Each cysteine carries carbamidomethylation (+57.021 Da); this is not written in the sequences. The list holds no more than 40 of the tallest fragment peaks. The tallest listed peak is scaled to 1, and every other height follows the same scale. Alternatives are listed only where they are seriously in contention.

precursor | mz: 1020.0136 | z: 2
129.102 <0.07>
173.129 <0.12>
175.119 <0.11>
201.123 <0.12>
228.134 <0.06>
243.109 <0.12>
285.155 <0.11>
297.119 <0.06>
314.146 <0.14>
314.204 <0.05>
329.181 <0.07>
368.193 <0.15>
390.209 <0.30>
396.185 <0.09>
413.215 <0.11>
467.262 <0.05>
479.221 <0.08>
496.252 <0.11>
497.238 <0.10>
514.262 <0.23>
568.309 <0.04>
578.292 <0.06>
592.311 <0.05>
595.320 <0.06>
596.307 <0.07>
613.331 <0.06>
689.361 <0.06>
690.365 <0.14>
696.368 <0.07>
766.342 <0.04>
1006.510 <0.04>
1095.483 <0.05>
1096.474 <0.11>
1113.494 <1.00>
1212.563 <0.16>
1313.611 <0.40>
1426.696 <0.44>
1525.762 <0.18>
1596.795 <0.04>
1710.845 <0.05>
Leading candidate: TVQNAVITVP[Oxidation]AYFNDSQR (leaning, 70%)
Precursor neutral mass: 2038.013 Da
Labelled peaks: 173.13: a2 | 175.12: y1 | 201.12: b2 | 228.13: internal VQ | 243.11: internal QN | 285.16: internal NAV | 314.15: internal QNA | 314.20: internal VIT | 329.18: b3 | 390.21: y3 | 413.22: internal VQNA | 496.25: b5-H2O | 497.24: b5-NH3 | 514.26: b5 | 595.32: b6-H2O | 596.31: b6-NH3 | 613.33: b6 | 766.34: y6 | 1095.48: y9-H2O | 1096.47: y9-NH3 | 1113.49: y9 | 1212.56: y10 | 1313.61: y11 | 1426.70: y12 | 1525.76: y13 | 1596.80: y14 | 1710.85: y15

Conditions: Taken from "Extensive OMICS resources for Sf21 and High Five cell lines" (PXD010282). Species in the dataset: Spodoptera frugiperda and Trichoplusia ni. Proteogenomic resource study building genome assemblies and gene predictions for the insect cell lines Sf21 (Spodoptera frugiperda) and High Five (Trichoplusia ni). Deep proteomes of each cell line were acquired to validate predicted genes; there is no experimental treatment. Experimental condition: strain: Sf21; material: cells; extract: tryptic peptides, high pH reversed-phase prefractionated; method: MaxQuant Andromeda peak list, HCD FTMS. For digestion, trypsin was used. Processing: isotope clusters collapsed and converted to charge 1; other peaks left as measured.